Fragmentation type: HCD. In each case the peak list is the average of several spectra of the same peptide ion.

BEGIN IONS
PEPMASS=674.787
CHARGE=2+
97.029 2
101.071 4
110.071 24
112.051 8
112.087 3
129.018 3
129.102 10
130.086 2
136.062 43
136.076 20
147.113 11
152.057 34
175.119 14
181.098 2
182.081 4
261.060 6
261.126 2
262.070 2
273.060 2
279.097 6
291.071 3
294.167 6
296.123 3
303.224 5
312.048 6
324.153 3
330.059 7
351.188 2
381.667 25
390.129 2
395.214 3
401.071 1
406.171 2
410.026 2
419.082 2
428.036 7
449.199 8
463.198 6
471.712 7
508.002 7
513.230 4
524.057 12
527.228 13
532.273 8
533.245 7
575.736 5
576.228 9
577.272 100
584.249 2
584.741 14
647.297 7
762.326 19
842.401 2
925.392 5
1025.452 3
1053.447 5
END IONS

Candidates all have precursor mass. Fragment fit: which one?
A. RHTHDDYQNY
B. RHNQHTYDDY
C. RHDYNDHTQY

Best fit: A
Ion types: b and y; matched: 14 for A, 3 for B and 3 for C.

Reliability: 99%
Ions assigned:
m/z 101.07: imm Q
m/z 110.07: imm H
m/z 112.09: imm R-NH3
m/z 136.08: imm Y
m/z 182.08: y1
m/z 279.10: y2-NH3
m/z 294.17: b2
m/z 296.12: y2
m/z 324.15: b5 2+
m/z 381.67: b6 2+
m/z 395.21: b3
m/z 406.17: y3-H2O
m/z 463.20: b7 2+
m/z 527.23: b8 2+
m/z 532.27: b4
m/z 575.74: b9-NH3 2+
m/z 584.25: b9 2+
m/z 647.30: b5
m/z 762.33: b6
m/z 925.39: b7
m/z 1025.45: a8
m/z 1053.45: b8